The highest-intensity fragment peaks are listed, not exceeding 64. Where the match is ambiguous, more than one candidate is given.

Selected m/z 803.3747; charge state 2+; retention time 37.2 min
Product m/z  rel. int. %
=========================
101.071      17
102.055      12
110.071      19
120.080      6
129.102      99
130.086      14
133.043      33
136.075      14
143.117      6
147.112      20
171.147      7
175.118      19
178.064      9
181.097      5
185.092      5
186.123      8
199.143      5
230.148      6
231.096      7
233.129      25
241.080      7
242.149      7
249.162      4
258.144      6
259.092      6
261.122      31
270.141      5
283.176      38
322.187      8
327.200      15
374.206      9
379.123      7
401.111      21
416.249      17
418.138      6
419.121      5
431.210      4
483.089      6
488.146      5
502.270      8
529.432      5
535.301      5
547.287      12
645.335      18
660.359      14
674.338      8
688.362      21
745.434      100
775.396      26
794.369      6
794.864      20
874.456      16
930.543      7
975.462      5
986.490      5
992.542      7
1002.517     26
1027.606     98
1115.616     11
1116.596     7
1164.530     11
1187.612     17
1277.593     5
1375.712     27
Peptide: EEC(+57.02)C(+57.02)PGKPLNVFR
Confidence: high
Elemental formula: C68H108N20O21S2
Precursor mass error: -5.7 ppm
Matched intensity: 41%
Backbone bonds with an ion: 8 of 12
Source protein: Leucine--tRNA ligase, cytoplasmic (Lars1, Q8BMJ2)
Residues: 1052-1064
Species: Mus musculus
Measured neutral mass: 1604.735 Da
Residues whose order the peaks leave open: G6-K7, P8-L9, N10-V11
Peak assignments: y1 = 175.12, y2 = 322.19, y4 = 535.30, y6 = 745.43, y8 = 930.54, y9 = 1027.61, y10 = 1187.61, y11^2+ = 674.34, b2 = 259.09, b3 = 419.12, b2-18 = 241.08, b3-18 = 401.11, a1 = 102.06, a2 = 231.10, parent-18^2+ = 794.37, parent-17^2+ = 794.86, internal PGK = 283.18, immonium F = 120.08, immonium C(cam) = 133.04
Probable co-eluting peptide: TKPYIQVDIGGGQTK/2 at m/z 802.94, with y1 = 147.11, b2 = 230.15, b3 = 327.20, y8 = 775.40, y9 = 874.46, y10 = 1002.52, y13 = 1375.71

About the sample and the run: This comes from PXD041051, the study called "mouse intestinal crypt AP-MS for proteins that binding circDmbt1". Sample species: Mus musculus. Recorded for this sample: material: intestinal crypt protein extract; treatment: circDmbt1 RNA probe pull-down; extract: biotin RNA probe pull-down eluate. Protease: trypsin. Instrument and fragmentation method: Q Exactive, HCD.